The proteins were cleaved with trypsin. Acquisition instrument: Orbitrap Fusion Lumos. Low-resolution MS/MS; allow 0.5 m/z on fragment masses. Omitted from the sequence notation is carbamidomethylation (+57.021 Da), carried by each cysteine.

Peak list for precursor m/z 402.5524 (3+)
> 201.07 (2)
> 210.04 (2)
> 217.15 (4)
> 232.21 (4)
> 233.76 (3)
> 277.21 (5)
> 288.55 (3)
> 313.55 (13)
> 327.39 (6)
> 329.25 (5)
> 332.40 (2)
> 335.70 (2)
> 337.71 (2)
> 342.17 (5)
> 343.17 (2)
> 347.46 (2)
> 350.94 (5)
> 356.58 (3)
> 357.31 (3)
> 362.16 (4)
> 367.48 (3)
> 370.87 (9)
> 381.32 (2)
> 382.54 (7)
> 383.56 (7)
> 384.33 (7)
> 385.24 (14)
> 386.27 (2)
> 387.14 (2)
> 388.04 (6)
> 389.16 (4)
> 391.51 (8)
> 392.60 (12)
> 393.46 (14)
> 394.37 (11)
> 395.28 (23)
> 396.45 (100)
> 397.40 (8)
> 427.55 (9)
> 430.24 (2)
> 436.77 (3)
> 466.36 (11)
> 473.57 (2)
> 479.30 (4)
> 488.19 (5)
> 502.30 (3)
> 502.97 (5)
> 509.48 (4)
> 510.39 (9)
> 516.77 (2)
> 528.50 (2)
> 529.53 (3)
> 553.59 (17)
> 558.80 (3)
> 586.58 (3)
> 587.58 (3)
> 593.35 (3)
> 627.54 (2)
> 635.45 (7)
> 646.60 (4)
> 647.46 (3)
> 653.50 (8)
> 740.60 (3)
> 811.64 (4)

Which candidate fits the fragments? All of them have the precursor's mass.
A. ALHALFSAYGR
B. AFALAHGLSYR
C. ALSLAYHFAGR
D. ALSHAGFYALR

ALHALFSAYGR (A).

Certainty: almost certain, 99%
Marked peaks: y2 = 232.21, y5²⁺ = 277.21, b7²⁺ = 370.87, b4 = 393.46, y3 = 395.28, precursor-H2O³⁺ = 396.45, y4 = 466.36, b6 = 653.50, b7 = 740.60, b8 = 811.64